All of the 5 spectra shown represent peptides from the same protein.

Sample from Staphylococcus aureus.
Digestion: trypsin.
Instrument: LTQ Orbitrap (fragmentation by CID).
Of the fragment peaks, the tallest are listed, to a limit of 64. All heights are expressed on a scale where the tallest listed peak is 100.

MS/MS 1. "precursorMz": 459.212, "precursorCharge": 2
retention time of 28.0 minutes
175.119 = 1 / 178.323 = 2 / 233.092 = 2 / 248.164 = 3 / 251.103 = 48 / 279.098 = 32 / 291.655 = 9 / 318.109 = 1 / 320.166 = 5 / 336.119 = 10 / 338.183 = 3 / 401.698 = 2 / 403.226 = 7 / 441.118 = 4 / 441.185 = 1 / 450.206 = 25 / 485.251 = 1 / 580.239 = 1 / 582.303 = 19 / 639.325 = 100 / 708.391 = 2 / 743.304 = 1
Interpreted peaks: y1 +R (175.119) | y2 +Y (338.183) | y3 +F (485.251) | y4 +P (582.303) | y4++ (291.655) | y5 +G (639.325) | y5++ (320.166) | y6++ +Y (401.698) | b2 +DY (279.098) | b3 +G (336.119) | b5 +PF (580.239) | b6 +Y (743.304) | b3-H2O (318.109) | a2 (251.103) | precursor-H2O++ (450.206)
Match: DYGPFYR
Certainty: 99%

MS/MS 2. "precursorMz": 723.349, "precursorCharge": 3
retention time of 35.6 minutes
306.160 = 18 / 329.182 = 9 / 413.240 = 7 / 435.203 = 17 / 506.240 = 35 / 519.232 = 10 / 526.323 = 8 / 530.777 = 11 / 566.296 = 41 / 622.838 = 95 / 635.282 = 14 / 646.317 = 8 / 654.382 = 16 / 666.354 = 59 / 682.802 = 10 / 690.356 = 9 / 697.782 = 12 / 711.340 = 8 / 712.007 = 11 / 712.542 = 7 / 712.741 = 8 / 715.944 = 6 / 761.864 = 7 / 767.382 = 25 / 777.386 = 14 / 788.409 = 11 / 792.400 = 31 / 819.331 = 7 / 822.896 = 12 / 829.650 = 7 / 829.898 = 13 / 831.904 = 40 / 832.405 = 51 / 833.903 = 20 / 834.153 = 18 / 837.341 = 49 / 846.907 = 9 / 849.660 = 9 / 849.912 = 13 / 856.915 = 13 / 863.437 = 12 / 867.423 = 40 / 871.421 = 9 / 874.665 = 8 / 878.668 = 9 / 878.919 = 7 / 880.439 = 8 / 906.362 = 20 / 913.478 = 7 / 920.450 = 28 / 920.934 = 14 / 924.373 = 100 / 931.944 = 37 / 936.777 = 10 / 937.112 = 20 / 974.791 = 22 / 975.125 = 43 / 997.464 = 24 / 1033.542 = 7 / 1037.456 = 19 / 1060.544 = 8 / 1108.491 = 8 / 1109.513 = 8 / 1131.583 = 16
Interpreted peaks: y2 +MR (306.160) | y3 +E (435.203) | y4 +A (506.240) | y5 +E (635.282) | y7 +DS (837.341) | y8 +S (924.373) | y9 +I (1037.456) | y9++ (519.232) | y10 +A (1108.491) | y14++ (761.864) | b3 +KAE (329.182) | b6 +PGY (646.317) | b9 +GPL (913.478) | b10 +F (1060.544) | b10++ (530.777) | b11 +A (1131.583) | b11++ (566.296) | b12++ +I (622.838) | b13++ +S (666.354) | b15++ +DS (767.382) | b16++ +E (831.904) | b17++ +A (867.423) | b18++ +E (931.944) | b19++ +M (997.464) | y7-H2O (819.331) | y8-H2O (906.362) | b16-H2O++ (822.896) | b16++ isotope (832.405)
Match: KAEPGYGPLFAISDSEAEMR
Certainty: 99%

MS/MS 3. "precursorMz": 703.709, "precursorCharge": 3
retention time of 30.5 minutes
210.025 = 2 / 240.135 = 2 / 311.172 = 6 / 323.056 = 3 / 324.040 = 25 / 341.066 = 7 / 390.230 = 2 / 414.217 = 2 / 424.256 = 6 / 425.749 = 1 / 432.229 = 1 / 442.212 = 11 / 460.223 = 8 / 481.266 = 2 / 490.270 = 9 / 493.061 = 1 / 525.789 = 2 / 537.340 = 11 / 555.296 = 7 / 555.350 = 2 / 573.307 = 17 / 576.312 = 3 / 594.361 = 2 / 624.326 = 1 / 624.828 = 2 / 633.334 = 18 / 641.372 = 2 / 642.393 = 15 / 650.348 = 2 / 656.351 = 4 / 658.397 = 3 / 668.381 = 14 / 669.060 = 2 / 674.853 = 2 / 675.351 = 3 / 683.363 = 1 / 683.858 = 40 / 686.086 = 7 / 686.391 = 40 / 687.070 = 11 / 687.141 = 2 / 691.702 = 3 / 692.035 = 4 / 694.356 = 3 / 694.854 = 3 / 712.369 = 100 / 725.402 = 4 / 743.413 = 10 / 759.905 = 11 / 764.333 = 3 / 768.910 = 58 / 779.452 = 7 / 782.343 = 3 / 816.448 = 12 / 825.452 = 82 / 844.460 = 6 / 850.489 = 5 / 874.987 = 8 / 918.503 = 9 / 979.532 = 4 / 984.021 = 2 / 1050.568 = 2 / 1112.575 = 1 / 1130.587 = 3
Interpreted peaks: y6 (642.393) | y7 +H (779.452) | y7++ (390.230) | y8 +A (850.489) | y8++ (425.749) | y9 +E (979.532) | y9++ (490.270) | y10 +A (1050.568) | y10++ (525.789) | y11++ +T (576.312) | y12++ +N (633.334) | y13++ +T (683.858) | y14++ +G (712.369) | y15++ +I (768.910) | y16++ +L (825.452) | y17++ +V (874.987) | y18++ +S (918.503) | y19++ +M (984.021) | y19+++ (656.351) | b5 (460.223) | b6 +L (573.307) | b7 +I (686.391) | b8 +G (743.413) | b9 +T (844.460) | b12 +NTA (1130.587) | y9-H2O++ (481.266) | y12-H2O++ (624.326) | y13-H2O++ (674.853) | y15-H2O++ (759.905) | y16-H2O++ (816.448) | b5-H2O (442.212) | b6-H2O (555.296) | b7-H2O (668.381) | b8-H2O (725.402) | b12-H2O (1112.575) | a5 (432.229) | a7 (658.397) | y12-H2O++ isotope (624.828) | y13-H2O++ isotope (675.351)
Match: AAMSVLIGTNTAEAHPVIASR
Certainty: 99%

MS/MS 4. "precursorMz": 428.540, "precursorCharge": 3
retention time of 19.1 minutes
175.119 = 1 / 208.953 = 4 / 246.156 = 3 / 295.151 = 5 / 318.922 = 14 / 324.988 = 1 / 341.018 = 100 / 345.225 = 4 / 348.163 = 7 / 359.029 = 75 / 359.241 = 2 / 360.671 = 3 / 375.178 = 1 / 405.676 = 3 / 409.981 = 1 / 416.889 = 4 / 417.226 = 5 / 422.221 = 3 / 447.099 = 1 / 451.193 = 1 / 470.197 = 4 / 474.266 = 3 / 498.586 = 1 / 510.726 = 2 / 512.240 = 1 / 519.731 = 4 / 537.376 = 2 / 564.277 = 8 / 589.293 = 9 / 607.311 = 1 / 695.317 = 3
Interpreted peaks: y1 +R (175.119) | y2 +A (246.156) | y3 +V (345.225) | y4 +E (474.266) | y5 +D (589.293) | y5++ (295.151) | y6++ +M (360.671) | b4 (451.193) | b5 +I (564.277) | b6 +M (695.317) | b6++ (348.163) | b7++ +D (405.676) | b8++ +E (470.197) | b9++ +V (519.731) | b9-H2O++ (510.726)
Match: HPSEIMDEVAR
Certainty: 99%

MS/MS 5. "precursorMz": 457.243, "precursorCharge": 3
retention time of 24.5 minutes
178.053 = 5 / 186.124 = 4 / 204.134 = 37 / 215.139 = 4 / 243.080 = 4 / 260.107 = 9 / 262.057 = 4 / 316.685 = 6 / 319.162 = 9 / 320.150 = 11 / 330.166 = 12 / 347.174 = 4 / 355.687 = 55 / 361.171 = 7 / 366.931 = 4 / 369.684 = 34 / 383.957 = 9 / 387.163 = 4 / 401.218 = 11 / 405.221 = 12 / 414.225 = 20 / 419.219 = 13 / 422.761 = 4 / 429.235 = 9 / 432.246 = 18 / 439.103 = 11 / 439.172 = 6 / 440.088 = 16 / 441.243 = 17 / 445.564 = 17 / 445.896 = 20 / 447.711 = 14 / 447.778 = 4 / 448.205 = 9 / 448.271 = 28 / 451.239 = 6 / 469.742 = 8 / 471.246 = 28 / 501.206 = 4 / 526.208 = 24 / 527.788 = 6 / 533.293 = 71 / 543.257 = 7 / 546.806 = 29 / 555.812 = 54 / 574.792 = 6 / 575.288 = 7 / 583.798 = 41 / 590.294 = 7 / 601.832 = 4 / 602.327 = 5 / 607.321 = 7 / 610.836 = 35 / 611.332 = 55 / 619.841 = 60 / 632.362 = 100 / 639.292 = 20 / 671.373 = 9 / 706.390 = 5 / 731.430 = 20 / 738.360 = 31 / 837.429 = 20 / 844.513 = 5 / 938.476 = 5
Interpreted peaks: y2 +GK (204.134) | y3 +D (319.162) | y4 +L (432.246) | y5 +T (533.293) | y6 +V (632.362) | y6++ (316.685) | y7 +V (731.430) | y8 +L (844.513) | y8++ (422.761) | y10++ +EH (555.812) | y11++ +Q (619.841) | b2 +MQ (260.107) | b4 +EH (526.208) | b5 +L (639.292) | b5++ (320.150) | b6 +V (738.360) | b6++ (369.684) | b7 +V (837.429) | b7++ (419.219) | b8 +T (938.476) | b8++ (469.742) | b10++ +LD (583.798) | y2-H2O (186.124) | y10-H2O++ (546.806) | y11-H2O++ (610.836) | y11-NH3++ (611.332) | b2-NH3 (243.080) | b6-NH3++ (361.171) | b10-H2O++ (574.792) | b10-NH3++ (575.288) | precursor-H2O+++ (451.239) | internal-TL (215.139) | internal-TLD (330.166) | internal-VTLD (429.235)
Match: MQEHLVVTLDGK
Certainty: 99%

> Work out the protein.
Putative formate dehydrogenase SAV2309 (SAV2309, Q931G2).

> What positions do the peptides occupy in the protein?
MQEHLVVTLDGK (1-12), DYGPFYR (135-141), KAEPGYGPLFAISDSEAEMR (234-253), AAMSVLIGTNTAEAHPVIASR (417-437), HPSEIMDEVAR (747-757).

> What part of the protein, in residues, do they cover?
Sequence coverage is 7% (71 of 984 residues).